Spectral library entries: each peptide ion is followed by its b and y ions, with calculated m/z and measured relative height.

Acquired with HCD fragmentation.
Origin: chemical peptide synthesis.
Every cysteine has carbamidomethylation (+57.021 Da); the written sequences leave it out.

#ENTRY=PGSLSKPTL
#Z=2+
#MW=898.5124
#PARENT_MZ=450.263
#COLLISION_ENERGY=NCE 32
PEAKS
132.102 100 = y1
155.081 789 = b2
233.150 250 = y2
242.114 709 = b3
330.202 999 = y3
334.192 90 = b7^2
355.198 190 = b4
384.716 70 = b8^2
442.230 140 = b5
458.297 200 = y4
545.329 310 = y5
570.325 290 = b6
658.413 100 = y6
745.445 270 = y7
802.467 669 = y8

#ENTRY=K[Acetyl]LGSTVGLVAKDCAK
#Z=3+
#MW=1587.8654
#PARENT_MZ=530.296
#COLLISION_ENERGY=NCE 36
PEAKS
147.113 170 = y1
171.113 90 = b3^2
218.150 60 = y2
284.197 180 = b2
341.218 170 = b3
343.198 10 = b7^2
346.673 80 = y6^2
378.181 260 = y3
396.208 120 = y7^2
428.250 50 = b4
452.750 60 = y8^2
481.260 260 = y9^2
493.208 380 = y4
529.298 50 = b5
530.795 160 = y10^2
581.318 110 = y11^2
621.302 390 = y5
624.834 80 = y12^2
653.345 420 = y13^2
685.388 110 = b7
692.340 949 = y6
709.887 130 = y14^2
791.408 649 = y7
798.472 20 = b8
904.492 180 = y8
961.514 999 = y9
1060.582 160 = y10
1161.630 20 = y11

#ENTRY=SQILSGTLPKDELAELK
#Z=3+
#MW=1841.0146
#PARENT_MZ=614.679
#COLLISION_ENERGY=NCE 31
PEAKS
147.113 110 = y1
216.098 999 = b2
260.197 200 = y2
329.182 170 = b3
389.239 30 = y3
442.266 10 = b4
460.277 40 = y4
473.266 20 = y8^2
521.793 160 = y9^2
573.361 30 = y5
578.335 40 = y10^2
628.858 20 = y11^2
657.369 120 = y12^2
691.880 40 = b13^2
700.885 430 = y13^2
702.403 40 = y6
757.427 450 = y14^2
813.969 340 = y15^2
817.430 60 = y7
945.525 30 = y8
1042.578 380 = y9
1155.662 40 = y10
1256.710 20 = y11
1313.731 20 = y12
1400.763 50 = y13

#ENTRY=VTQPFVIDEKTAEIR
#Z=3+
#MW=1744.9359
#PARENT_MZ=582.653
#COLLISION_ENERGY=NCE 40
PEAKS
175.119 500 = y1
201.123 250 = b2
288.203 999 = y2
329.182 18 = b3
359.216 71 = y6^2
417.246 125 = y3
423.738 89 = y7^2
481.251 143 = y8^2
488.283 285 = y4
537.793 161 = y9^2
573.303 18 = b5
587.327 125 = y10^2
589.330 660 = y5
660.862 71 = y11^2
709.388 89 = y12^2
717.425 303 = y6
846.468 428 = y7
961.495 642 = y8
1074.579 606 = y9
1173.647 285 = y10
1320.716 125 = y11
1417.769 54 = y12

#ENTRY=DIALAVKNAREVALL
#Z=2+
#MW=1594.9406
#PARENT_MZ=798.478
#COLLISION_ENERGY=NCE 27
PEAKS
229.118 363 = b2
245.186 91 = y2
300.155 999 = b3
413.239 454 = b4
484.277 545 = b5
526.814 91 = b10^2
583.345 272 = b6
591.336 91 = b11^2
592.362 182 = y11^2
640.870 272 = b12^2
648.904 272 = y12^2
676.388 545 = b13^2
684.422 363 = y13^2
732.930 636 = b14^2
740.964 182 = y14^2
885.515 272 = y8
1013.610 363 = y9
1112.679 272 = y10
1183.716 272 = y11

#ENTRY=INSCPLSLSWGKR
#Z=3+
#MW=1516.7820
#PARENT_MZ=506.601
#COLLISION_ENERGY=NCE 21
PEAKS
228.134 220 = b2
315.166 50 = b3
360.235 20 = y3
417.235 20 = y7^2
475.197 10 = b4
522.303 350 = y9^2
546.315 20 = y4
602.319 140 = y10^2
633.347 30 = y5
645.835 999 = y11^2
685.334 10 = b6
702.856 669 = y12^2
746.431 10 = y6
833.463 30 = y7
1043.600 50 = y9

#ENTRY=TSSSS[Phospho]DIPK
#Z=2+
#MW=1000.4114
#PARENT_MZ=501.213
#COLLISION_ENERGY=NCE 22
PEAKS
147.113 90 = y1
189.087 569 = b2
244.166 669 = y2
357.250 50 = y3
407.173 90 = y7^2
450.689 150 = y8^2
639.275 60 = y5
645.176 40 = b6
726.307 150 = y6
758.260 100 = b7
813.339 999 = y7
900.371 130 = y8